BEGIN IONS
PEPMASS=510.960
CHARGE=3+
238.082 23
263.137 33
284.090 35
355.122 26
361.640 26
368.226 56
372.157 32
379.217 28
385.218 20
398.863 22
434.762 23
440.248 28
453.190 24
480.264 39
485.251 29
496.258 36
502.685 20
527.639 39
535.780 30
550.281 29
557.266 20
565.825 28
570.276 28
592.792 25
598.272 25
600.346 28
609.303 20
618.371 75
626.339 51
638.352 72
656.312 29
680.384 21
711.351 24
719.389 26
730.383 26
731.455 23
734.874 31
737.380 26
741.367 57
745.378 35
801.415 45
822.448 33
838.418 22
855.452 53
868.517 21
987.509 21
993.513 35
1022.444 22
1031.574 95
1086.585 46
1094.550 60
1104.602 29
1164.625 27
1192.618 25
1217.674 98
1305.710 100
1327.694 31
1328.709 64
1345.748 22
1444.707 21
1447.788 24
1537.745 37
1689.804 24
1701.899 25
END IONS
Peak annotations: 626.339 (y5); 741.367 (y6); 496.258 (y8++); 609.303 (y5-NH3)
Ranking: {"LLLVTHLDLSHNR": "55%", "something unlisted": "45%"}

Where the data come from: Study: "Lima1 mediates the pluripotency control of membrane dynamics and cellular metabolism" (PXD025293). Sample organism: Mus musculus. Sample conditions: treatment: proximity-dependent biotinylation of Lima1 interactors; extract: anti-biotin antibody enrichment of biotinylated peptides. The peptides result from digestion with trypsin. Run on timsTOF Pro. Charge deconvolution was applied to those fragments whose charge was readable.